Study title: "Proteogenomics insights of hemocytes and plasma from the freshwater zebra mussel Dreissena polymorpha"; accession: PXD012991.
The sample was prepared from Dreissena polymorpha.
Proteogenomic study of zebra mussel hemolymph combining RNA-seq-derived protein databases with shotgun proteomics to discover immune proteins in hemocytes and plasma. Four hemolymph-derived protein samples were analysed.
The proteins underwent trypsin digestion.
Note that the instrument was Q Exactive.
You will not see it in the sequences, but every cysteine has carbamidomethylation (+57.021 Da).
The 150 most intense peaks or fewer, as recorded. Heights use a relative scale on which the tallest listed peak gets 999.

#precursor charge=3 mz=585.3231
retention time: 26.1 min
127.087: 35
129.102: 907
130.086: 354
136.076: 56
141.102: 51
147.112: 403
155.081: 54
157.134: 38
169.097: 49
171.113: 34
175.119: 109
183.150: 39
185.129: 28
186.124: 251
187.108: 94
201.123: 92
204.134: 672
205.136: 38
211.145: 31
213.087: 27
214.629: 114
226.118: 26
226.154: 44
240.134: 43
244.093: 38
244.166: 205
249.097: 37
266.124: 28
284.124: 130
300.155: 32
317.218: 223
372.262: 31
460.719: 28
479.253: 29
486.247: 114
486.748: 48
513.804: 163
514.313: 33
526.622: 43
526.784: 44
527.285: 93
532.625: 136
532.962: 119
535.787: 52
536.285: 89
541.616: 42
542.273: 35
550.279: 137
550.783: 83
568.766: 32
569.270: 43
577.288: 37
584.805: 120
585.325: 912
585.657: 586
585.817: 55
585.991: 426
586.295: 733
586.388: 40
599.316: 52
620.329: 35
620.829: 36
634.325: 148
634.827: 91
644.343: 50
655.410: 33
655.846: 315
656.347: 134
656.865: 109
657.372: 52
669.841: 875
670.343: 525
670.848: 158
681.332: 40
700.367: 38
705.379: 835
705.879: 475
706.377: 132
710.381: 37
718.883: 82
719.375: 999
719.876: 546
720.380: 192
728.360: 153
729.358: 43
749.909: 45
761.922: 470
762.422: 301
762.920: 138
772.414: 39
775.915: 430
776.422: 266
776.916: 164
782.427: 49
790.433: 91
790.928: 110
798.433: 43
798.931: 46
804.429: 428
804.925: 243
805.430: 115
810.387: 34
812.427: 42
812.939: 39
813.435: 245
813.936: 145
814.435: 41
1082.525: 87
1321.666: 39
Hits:
#1 LAEREESRQPAAVLGK	secure, 99%
Formula: C74H128N24O25 | Precursor mass error: -0.4 ppm | Share of listed intensity explained: 62% | Backbone bonds with an ion: 10 of 15 | Taxon: Dreissena polymorpha | Stretches of unproven order: L1-A2, E3-E5, S7-R8, P10-A11
Fragment annotation: y1-H2O = 129.10; y1-NH3 = 130.09; internal PA-CO = 141.10; y1 = 147.11; a2 = 157.13; internal PA = 169.10; internal AV = 171.11; b2 = 185.13; y2-H2O = 186.12; y2-NH3 = 187.11; y2 = 204.13; y2 13C = 205.14; internal QP = 226.12; internal PAA = 240.13; y5++ = 244.17; b5++ = 300.16; y3 = 317.22; b8++ = 486.25; b8++ 13C = 486.75; y10++ = 513.80; b9++ = 550.28; b9++ 13C = 550.78; parent+++ = 585.33; parent+++ 13C = 585.66; parent+++ 13C2 = 585.99; b5 = 599.32; b11++ = 634.33; b11++ 13C = 634.83; y7 = 655.41; b12++ = 669.84; b12++ 13C = 670.34; b12++ 13C2 = 670.85; b13-H2O++ = 710.38; b13++ = 719.38; b13++ 13C = 719.88; b13++ 13C2 = 720.38; b6 = 728.36; b6 13C = 729.36; b14++ = 775.92; b14++ 13C = 776.42; b15++ = 804.43; b15++ 13C = 804.93; b15++ 13C2 = 805.43; y15-NH3++ = 812.43; b9-NH3 = 1082.53; b12-NH3 = 1321.67